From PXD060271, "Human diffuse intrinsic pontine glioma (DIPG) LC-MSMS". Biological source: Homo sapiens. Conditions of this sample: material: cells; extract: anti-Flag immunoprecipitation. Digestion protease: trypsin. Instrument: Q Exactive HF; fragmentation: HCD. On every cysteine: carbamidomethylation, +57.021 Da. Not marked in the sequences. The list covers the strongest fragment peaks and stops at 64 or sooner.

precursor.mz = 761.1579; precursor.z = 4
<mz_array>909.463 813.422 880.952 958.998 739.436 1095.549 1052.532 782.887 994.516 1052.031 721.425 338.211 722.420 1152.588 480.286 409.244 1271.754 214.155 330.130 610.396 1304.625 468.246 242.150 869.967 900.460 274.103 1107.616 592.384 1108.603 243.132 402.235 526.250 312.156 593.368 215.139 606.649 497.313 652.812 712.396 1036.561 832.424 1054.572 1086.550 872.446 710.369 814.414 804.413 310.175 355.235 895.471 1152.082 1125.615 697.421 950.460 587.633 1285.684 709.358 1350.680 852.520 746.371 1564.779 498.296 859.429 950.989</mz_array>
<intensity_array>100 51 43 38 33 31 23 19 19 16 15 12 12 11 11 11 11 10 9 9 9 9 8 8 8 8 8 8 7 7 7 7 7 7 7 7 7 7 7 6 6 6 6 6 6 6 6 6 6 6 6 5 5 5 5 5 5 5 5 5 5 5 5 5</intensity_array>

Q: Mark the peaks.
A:
ion	m/z
y2 +YK	310.175
y4 +GT	468.246
y6 +LE	710.369
y11	1304.625
y11²⁺	652.812
y12²⁺ +L	709.358
y13 +F	1564.779
y13²⁺	782.887
y14²⁺ +V	832.424
y15²⁺ +P	880.952
y15³⁺	587.633
y16²⁺ +G	909.463
y16³⁺	606.649
y17²⁺ +V	958.998
y18²⁺ +A	994.516
y19²⁺ +D	1052.031
y20²⁺ +S	1095.549
y21²⁺ +I	1152.082
b2 +QL	242.150
b3 +L	355.235
b5 +AA	497.313
b6 +L	610.396
b7 +E	739.436
b8 +I	852.520
b10 +SD	1054.572
b11 +A	1125.615
y15-NH3²⁺	872.446
y16-H2O²⁺	900.460
y20-H2O²⁺	1086.550
b3-NH3	338.211
b4-NH3	409.244
b5-NH3	480.286
b6-H2O	592.384
b6-NH3	593.368
b7-H2O	721.425
b10-H2O	1036.561
b11-H2O	1107.616
a2	214.155
internal-LE-CO	215.139
internal-LE	243.132
internal-SDA	274.103
y19²⁺+i	1052.532
y21²⁺+i	1152.588

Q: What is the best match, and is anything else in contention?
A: QLLAALEISDAVGPVFLGHRDELEGTYK
Confidence: 99%
Could also be: n/a

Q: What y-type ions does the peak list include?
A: y2, y4, y6, y11, y12, y13, y14, y15, y16, y17, y18, y19, y20 and y21.

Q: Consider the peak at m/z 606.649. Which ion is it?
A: m/z 606.649 corresponds to y16³⁺, i.e. the last 16 residues (GPVFLGHRDELEGTYK), charge 3+.

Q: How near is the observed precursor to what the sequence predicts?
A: By calculation the m/z is 761.1540, which means an error of +5.1 ppm.

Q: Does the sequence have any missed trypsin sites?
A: Missed cleavages: 1; C-terminal to R20.